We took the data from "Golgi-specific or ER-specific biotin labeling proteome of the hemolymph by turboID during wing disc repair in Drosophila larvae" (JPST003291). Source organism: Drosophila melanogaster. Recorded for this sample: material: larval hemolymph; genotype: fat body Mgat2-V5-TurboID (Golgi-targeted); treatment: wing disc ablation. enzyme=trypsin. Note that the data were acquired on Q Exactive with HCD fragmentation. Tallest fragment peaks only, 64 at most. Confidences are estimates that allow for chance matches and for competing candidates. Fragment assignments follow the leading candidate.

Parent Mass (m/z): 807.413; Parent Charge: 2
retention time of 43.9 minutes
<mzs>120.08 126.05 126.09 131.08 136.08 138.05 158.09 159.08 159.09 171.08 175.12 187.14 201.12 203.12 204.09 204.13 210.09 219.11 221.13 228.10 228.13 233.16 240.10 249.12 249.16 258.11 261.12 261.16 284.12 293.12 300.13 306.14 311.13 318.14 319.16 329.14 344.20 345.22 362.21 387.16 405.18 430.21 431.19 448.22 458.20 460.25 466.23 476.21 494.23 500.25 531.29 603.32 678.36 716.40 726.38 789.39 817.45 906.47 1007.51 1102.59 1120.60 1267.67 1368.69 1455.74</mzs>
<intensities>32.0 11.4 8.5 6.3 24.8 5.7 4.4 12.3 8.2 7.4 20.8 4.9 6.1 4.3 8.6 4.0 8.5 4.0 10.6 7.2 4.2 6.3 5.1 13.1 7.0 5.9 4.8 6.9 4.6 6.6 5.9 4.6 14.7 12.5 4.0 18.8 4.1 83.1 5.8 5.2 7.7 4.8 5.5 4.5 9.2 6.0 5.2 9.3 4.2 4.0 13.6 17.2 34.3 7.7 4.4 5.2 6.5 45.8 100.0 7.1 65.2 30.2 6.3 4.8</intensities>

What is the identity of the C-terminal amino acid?
Arginine [R].

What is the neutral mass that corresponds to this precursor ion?
Multiplying (m/z − 1.00728) by 2 gives a neutral mass of 1612.811 Da.

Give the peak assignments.
y9 = 1007.51, y3 = 345.22, y10 = 1120.60, y8 = 906.47, y6 = 678.36, imm F = 120.08, y11 = 1267.67, y1 = 175.12, b4-H2O = 329.14, y5 = 531.29, int. TF = 249.12, b2 = 159.08, int. TF-CO = 221.13, b5-H2O = 476.21, b3-H2O = 228.10, y10-H2O = 1102.59, int. FL = 261.16, a2 = 131.08, int. FL-CO = 233.16, int. TV = 201.12, y4 = 460.25, int. TFL = 362.21, a5 = 466.23, y7-H2O = 789.39, y13 = 1455.74, y1-NH3 = 158.09, b5 = 494.23, int. TFL-H2O = 344.20, int. FA = 219.11

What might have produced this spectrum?
ASSTFLTVEFADGIR, probability 99%

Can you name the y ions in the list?
y1, y3, y4, y5, y6, y8, y9, y10, y11 and y13.

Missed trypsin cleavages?
Zero missed sites.

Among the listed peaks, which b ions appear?
b2 and b5.

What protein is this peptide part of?
Hemolectin (Hml, Q9U5D0), residues 960 to 974.